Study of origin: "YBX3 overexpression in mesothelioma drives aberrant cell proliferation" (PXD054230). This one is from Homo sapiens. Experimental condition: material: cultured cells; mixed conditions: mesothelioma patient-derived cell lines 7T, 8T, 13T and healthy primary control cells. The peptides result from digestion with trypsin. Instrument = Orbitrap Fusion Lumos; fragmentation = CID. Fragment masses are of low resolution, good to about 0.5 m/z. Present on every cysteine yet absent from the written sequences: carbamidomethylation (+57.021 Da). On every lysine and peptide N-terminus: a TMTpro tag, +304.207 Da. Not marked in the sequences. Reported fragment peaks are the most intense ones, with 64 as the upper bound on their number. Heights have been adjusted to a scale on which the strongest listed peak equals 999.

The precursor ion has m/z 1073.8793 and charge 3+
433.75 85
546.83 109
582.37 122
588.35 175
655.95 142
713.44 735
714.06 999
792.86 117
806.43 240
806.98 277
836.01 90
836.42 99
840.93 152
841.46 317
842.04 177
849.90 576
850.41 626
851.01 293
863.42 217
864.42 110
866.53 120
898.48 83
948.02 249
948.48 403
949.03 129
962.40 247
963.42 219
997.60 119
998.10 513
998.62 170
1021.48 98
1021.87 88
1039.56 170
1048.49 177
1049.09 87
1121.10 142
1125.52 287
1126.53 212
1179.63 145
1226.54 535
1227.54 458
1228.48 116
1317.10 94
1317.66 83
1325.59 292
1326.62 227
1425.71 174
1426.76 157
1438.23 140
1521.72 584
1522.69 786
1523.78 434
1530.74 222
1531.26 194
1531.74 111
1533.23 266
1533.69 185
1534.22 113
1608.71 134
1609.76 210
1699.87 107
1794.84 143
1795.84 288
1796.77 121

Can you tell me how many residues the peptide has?
22 residues.

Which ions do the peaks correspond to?
y5 = 588.35, y7 +CD = 863.42, y8 +V = 962.40, y9 +Y = 1125.52, y10 +T = 1226.54, y11 +V = 1325.59, y13 +PV = 1521.72, y14 +S = 1608.71, y15 +W = 1794.84, b2 +KE = 866.53, b2++ = 433.75, b4++ +PE = 546.83, b5++ +A = 582.37, b6++ +F = 655.95, b7 +D = 1425.71, b8++ +W = 806.43, b9++ +S = 850.41, b10 +P = 1795.84, b11++ +V = 948.48, b12++ +V = 997.60, b13++ +T = 1048.49, b15++ +YV = 1179.63, b17++ +CD = 1317.10, b13-NH3++ or b13-H2O++ = 1039.56, y7 M+1 = 864.42, y9 M+1 = 1126.53, y10 M+1 = 1227.54, y11 M+1 = 1326.62, b7 M+1 = 1426.76, b10 M+1 = 1796.77

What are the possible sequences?
KEPEAFDWSPVVTYVCDLEGNR
Estimated confidence: confident, 99%
Not ruled out: -

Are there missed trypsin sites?
Missed cleavage count: 1; located after K1.